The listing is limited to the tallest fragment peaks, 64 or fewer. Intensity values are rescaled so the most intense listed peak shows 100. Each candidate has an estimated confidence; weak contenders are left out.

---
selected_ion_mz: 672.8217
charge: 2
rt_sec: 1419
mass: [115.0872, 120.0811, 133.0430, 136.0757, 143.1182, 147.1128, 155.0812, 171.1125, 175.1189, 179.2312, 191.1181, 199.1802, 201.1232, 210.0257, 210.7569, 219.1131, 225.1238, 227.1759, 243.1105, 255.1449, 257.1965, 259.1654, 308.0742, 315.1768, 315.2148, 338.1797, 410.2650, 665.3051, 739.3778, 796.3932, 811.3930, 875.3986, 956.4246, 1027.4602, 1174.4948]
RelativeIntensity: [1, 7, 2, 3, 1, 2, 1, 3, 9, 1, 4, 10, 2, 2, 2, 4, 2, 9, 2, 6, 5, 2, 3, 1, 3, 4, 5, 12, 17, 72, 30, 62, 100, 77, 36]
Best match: VAFAC[+57.0215]GGSGSLYR
Confidence: very high, 99%
Also possible: none
Formula: C58H89N17O18S; Monoisotopic mass: 1343.6292 Da; Precursor error: -0.3 ppm; Explained intensity: 61%; Backbone bonds with an ion: 7 of 12; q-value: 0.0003; Source protein: Photosystem II stability/assembly factor (CHLRE_06g273700v5, A0A2K3DNI1); Neutral mass: 1343.629 Da
Identified fragments:
120.08 immonium F
133.04 immonium C(cam)
136.08 immonium Y
143.12 a2
171.11 b2
175.12 y1
191.12 int(AF-CO)
201.12 int(SL)
219.11 int(AF)
338.18 y2
739.38 y7
796.39 y8
956.42 y9
1027.46 y10

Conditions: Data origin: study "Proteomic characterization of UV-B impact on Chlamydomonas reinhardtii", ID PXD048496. Taxon: Chlamydomonas reinhardtii. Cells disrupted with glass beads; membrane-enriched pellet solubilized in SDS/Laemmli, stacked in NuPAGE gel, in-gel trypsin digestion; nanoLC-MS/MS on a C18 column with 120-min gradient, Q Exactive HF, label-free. Sample conditions: material: cells, membrane-enriched pellet; treatment: control (UV-B blocked); time: 16 h; medium: High Salt Medium. The peptides result from digestion with trypsin. Acquired on Q Exactive HF.